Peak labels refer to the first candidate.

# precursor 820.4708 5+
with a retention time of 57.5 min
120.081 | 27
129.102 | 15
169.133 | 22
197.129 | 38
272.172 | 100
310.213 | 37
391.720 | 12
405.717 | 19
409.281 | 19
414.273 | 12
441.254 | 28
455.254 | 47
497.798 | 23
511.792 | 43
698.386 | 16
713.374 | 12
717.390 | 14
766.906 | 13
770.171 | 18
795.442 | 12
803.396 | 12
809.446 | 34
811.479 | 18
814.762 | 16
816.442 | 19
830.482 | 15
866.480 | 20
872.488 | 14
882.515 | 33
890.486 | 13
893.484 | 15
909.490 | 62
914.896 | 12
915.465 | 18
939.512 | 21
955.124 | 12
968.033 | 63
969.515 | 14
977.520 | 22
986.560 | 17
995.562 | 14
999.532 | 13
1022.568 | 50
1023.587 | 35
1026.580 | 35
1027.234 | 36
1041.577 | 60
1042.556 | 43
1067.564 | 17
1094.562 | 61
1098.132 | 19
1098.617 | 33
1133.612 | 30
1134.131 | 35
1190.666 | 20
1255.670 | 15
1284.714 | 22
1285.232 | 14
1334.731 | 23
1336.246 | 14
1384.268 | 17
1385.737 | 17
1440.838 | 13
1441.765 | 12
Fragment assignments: [(120.081, "imm. F"), (129.102, "y_1-H2O"), (310.213, "internal PVI"), (391.720, "y_7-H2O^2"), (405.717, "b_8^2"), (409.281, "internal VIPV"), (414.273, "y_4"), (455.254, "b_9^2"), (511.792, "b_10^2"), (713.374, "b_7"), (809.446, "y_14^2"), (909.490, "b_9"), (915.465, "y_8"), (939.512, "y_16^2"), (968.033, "y_17^2"), (1022.568, "b_10"), (1041.577, "y_18^2"), (1133.612, "y_20^2"), (1255.670, "y_22^2"), (1334.731, "y_24^2"), (1384.268, "y_25^2")]
Call: VKHSGGFPVIPVIVTGMLALFGFLGYQILKDKEEPVAK (90%)
Elemental formula: C195H309N45O49S; Protein: Uncharacterized protein (Amuc_2112, B2UPP3); Location: 147-184; Residues whose order the peaks leave open: V1-F7, P11-I13, T15-G16, M17-L18, A19-L20, F23-L24, G25-K30, D31-E34, P35-K38

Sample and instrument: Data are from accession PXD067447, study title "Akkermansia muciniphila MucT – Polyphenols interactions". The sample derives from Akkermansia muciniphila ATCC BAA-835. Sample conditions: strain: MucT (ATCC BAA-835); material: cells; medium: basal medium; treatment: vehicle control; time: 21 h. Digestion of the proteins employed trypsin. Instrument and fragmentation method: Orbitrap Exploris 480, HCD.